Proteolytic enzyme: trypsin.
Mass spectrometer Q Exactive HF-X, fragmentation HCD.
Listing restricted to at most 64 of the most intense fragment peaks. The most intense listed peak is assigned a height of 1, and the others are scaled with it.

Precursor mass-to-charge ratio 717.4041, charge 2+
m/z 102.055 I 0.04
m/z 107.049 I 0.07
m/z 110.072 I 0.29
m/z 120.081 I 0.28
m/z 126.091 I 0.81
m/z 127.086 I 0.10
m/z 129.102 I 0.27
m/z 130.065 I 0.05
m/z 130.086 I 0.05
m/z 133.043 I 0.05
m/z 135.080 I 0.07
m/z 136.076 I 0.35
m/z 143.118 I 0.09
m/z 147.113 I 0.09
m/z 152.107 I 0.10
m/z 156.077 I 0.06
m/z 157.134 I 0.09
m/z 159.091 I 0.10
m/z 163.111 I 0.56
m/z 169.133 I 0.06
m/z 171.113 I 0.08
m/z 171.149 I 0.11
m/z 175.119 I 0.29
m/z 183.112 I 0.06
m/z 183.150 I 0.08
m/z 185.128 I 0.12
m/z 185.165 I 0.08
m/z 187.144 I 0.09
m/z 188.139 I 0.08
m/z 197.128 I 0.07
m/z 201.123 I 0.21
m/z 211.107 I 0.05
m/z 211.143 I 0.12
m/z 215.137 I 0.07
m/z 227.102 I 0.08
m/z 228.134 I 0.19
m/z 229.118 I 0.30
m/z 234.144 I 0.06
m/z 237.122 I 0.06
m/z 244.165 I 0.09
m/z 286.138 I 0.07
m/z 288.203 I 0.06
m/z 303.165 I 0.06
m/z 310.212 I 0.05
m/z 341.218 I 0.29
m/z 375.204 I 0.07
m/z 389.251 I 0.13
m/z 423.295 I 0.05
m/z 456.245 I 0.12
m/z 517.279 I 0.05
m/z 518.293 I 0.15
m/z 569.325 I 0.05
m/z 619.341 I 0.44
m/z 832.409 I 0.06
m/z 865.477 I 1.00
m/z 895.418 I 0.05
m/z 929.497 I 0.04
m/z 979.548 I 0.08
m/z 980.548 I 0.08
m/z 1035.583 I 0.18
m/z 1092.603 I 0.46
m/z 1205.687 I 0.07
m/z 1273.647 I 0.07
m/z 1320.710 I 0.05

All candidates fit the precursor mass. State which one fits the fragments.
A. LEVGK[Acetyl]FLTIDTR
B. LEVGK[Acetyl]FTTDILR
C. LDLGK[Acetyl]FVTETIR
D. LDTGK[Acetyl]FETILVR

C, namely LDLGK[Acetyl]FVTETIR. Totals of matched b and y ions: 7 for A, 8 for B, 12 for C and 4 for D.

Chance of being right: 99%
Matched peaks: 102.055 = immonium E, 120.081 = immonium F, 126.091 = immonium K(ac)-17, 143.118 = immonium K(ac), 175.119 = y1, 201.123 = a2, 211.107 = b2-18, 229.118 = b2, 286.138 = int. DLG, 288.203 = y2, 341.218 = int. LGK[Acetyl], 375.204 = int. GK[Acetyl]F, 389.251 = y3, 456.245 = int. DLGK[Acetyl], 518.293 = y4, 569.325 = b5, 619.341 = y5, 865.477 = y7, 1035.583 = y8, 1092.603 = y9, 1205.687 = y10, 1320.710 = y11